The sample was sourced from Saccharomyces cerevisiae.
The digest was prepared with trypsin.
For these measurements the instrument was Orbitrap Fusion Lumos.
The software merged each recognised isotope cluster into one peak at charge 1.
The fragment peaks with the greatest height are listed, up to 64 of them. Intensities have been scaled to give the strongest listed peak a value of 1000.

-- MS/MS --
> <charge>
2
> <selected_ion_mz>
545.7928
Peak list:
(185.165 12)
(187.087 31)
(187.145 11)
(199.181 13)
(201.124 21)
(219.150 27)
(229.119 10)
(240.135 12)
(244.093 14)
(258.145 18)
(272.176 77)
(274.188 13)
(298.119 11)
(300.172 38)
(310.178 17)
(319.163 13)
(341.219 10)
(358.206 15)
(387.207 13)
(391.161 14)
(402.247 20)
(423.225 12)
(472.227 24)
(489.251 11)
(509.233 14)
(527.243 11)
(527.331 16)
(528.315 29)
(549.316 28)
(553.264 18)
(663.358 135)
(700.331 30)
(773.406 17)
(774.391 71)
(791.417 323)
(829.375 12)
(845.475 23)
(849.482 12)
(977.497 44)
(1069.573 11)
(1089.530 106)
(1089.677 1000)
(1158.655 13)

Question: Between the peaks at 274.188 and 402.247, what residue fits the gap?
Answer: Observed difference: 128.059. Matching residue: glutamine (Q). Residue mass: 128.059.

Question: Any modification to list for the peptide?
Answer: No modifications to list.

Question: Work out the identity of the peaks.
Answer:
- 274.188: y2+
- 402.247: y3+
- 549.316: y4+
- 663.358: y5+
- 791.417: y6+
- 977.497: y7+
- 489.251: y7++
- 300.172: b2+
- 774.391: y6-NH3+
- 272.176: a2+

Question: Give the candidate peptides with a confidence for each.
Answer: {"LWQNFQVR": "99%"}

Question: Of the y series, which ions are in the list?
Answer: y2, y3, y4, y5, y6 and y7.